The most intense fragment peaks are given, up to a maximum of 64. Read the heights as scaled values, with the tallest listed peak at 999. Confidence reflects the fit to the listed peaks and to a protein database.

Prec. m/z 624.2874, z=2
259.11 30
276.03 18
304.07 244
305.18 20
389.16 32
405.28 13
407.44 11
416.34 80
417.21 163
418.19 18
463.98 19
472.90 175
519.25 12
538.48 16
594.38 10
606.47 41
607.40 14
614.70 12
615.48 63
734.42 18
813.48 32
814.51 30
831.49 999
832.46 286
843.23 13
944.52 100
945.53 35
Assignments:
* 304.07 = b3 or y2
* 389.16 = a4
* 405.28 = y3
* 416.34 = y7++
* 417.21 = b4
* 418.19 = b4 13C
* 472.90 = y8++
* 519.25 = y4
* 615.48 = p-H2O++
* 813.48 = y7-H2O
* 831.49 = y7
* 832.46 = y7 13C
* 944.52 = y8 or b9
Call: DGMLPNTNTER [0.98]
Modified residues: none
Calculated mass: 1246.5612 Da
Mass error: -0.8 ppm
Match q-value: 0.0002
Measured neutral mass: 1246.560 Da
Stretches of unproven order: D1-M3, P5-T7, T9-R11

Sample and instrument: Conditions of this sample: run type: fraction series; organism: Methanosaeta and Candidatus Velamenicoccus archaeovorus (enrichment culture); material: cells; medium: methanogenic medium with limonene as carbon source; extract: 10 000 S pellet (10kS cells); fraction: gel slice 01. Cleaved with trypsin. Measured on LTQ Orbitrap Velos (CID). Low-resolution MS/MS; allow 0.5 m/z on fragment masses.